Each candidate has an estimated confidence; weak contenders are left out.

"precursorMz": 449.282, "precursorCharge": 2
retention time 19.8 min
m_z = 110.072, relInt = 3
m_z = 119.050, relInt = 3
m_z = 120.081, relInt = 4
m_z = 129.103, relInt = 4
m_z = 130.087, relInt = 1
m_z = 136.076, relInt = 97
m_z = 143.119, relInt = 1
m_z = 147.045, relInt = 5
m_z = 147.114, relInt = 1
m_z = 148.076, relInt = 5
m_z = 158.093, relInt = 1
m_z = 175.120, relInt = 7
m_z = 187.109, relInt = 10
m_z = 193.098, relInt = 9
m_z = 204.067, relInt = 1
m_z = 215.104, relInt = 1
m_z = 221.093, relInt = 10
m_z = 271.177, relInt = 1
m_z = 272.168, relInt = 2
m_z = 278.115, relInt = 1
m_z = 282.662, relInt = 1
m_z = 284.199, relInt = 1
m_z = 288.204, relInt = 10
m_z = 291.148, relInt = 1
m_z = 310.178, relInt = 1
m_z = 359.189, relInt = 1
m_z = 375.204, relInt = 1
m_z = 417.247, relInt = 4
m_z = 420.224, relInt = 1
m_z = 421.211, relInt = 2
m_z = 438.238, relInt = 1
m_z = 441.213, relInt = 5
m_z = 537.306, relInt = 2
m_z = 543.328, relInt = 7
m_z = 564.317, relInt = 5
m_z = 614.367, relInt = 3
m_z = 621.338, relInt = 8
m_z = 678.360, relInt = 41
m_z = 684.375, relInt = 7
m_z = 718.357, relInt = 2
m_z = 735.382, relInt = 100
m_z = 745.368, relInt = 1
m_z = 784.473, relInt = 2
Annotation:
m/z 175.120: y1
m/z 288.204: y2
m/z 543.328: y5
m/z 272.168: y5^2
m/z 614.367: y6
m/z 784.473: y8
m/z 284.199: b3
m/z 158.093: y1-17
m/z 271.177: y2-17
m/z 143.119: a2
Suggested sequence: LGLAPSALR - 0.90
Chemical formula: C40H72N12O11; Bond coverage: 5 of 8; Species: Acididesulfobacillus acetoxydans; Order not fixed by the main ion series: G2-L3, P5-A7
Likely also present: YGGGFEIR, charge 2, m/z 449.73; its peaks: b2 221.093, b3 278.115, y3 417.247, y4 564.317, y5 621.338, y6 678.360, y7 735.382

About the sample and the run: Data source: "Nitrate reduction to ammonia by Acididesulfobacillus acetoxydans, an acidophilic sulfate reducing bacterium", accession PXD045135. Taxonomy: Acididesulfobacillus acetoxydans. Sample details: strain: DSM 29876; material: cells; medium: anoxic basal medium with glycerol and yeast extract; time: mid-exponential phase; treatment: nitrate as electron acceptor (20 mM nitrate). The enzyme used for digestion was trypsin. The spectra come from Orbitrap Exploris 480, and fragmentation was by HCD.